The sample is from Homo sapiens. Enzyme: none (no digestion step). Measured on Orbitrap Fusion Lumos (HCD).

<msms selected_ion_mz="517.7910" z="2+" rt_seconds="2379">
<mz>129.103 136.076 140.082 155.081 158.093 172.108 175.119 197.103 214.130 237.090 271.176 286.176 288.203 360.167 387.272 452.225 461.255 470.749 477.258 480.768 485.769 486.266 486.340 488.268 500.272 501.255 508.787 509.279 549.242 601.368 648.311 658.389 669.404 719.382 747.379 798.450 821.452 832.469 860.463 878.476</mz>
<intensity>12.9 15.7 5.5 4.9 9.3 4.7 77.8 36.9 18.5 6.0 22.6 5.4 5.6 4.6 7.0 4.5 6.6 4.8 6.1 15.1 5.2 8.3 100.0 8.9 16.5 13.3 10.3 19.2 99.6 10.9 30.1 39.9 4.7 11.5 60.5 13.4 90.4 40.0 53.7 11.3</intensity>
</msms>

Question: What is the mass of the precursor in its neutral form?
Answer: It is 1033.567 Da, since (m/z − 1.00728) × 2 gives that value.

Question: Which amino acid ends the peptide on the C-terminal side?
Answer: Arginine, R.

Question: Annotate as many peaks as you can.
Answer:
136.076: imm Y
158.093: y1-NH3
175.119: y1
197.103: b2-NH3
214.130: b2
271.176: y2-NH3
288.203: y2
360.167: b3-NH3
387.272: y3
480.768: y8-NH3 2+
486.340: y4
508.787: p-H2O 2+
509.279: p-NH3 2+
549.242: b5
601.368: y5
648.311: b6
658.389: y6
719.382: a7
747.379: b7
821.452: y7
832.469: a8
860.463: b8

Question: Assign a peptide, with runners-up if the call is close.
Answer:
1. GRYGDVVLR: 99%

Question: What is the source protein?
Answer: Transferrin receptor protein 2 (TFR2, Q9UP52), residues 644 to 652.